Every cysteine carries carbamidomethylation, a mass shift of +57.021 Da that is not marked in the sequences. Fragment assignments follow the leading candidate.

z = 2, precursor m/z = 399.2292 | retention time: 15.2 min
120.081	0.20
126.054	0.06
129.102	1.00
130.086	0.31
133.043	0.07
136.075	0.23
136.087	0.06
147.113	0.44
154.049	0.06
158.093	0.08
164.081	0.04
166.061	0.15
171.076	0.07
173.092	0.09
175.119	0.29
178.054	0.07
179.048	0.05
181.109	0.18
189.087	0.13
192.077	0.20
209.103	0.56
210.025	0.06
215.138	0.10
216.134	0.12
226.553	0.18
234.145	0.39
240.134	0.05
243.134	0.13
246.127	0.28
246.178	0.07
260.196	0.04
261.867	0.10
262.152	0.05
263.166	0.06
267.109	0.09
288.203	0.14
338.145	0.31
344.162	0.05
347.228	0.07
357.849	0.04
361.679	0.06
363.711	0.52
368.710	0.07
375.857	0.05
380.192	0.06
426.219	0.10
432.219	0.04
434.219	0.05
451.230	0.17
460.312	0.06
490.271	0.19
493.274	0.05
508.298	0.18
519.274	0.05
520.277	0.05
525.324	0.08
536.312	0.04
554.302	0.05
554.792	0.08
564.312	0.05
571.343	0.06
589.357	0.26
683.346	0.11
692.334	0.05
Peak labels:
147.113 y1 +K
234.145 y2 +S
347.228 y3 +I
460.312 y4 +L
589.357 y5 +E
363.711 y6(2+) +H
209.103 b2 +AH
338.145 b3 +E
451.230 b4 +L
564.312 b5 +I
129.102 y1-H2O
130.086 y1-NH3
216.134 y2-H2O
571.343 y5-H2O
181.109 a2
380.192 HEL internal
493.274 HELI internal
Sequence: AHELISK
Match confidence: 99%
Modified residues: none; Elemental formula: C35H60N10O11; Precursor mass error: -0.6 ppm; Cleavages seen: 6 of 6; Source protein: Peptidase M3 (CBS1_05135, A0AAE5XBJ8); Protein's organism: Fervidobacterium changbaicum; Precursor neutral mass: 796.444 Da; Order taken from the database: none

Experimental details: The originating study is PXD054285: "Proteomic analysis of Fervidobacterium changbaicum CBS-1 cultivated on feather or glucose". The biological source of the sample is Fervidobacterium changbaicum. The digesting enzyme was trypsin. The measurements were made on Orbitrap Exploris 480.